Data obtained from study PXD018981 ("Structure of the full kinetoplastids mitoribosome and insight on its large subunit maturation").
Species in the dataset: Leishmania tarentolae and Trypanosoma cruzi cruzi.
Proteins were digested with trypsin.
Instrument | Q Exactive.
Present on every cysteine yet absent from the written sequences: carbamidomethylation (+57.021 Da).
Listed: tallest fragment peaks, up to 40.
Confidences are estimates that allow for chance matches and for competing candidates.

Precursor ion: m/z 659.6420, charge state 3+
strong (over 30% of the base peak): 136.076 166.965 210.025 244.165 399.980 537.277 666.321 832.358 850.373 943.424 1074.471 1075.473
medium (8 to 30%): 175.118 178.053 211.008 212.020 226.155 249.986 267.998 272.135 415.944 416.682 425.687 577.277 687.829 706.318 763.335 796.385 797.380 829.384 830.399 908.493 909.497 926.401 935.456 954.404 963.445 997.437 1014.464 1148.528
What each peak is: y1 +R 175.118, y4 +AQY 537.277, y5 +E 666.321, y6 +Y 829.384, y7 +N 943.424, y8 +A 1014.464, b2 +RD 272.135, b5 +GFT 577.277, b6 +E 706.318, b7 +G 763.335, b8 +S 850.373, b8²⁺ 425.687, b9 +L 963.445, b11 +AN 1148.528, y7-NH3 926.401, y8-NH3 997.437, b8-H2O 832.358, b8-H2O²⁺ 416.682, a9 935.456, immonium Y 136.076
Leading candidate: RDGFTEGSLANYEAQYR - confident
Mods: none
Molecular formula: C85H125N25O30
Bonds covered: 11 of 16
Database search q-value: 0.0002
Measured neutral mass: 1975.904 Da
Residues the ladder does not order: R1-D2, G3-T5, A14-Y16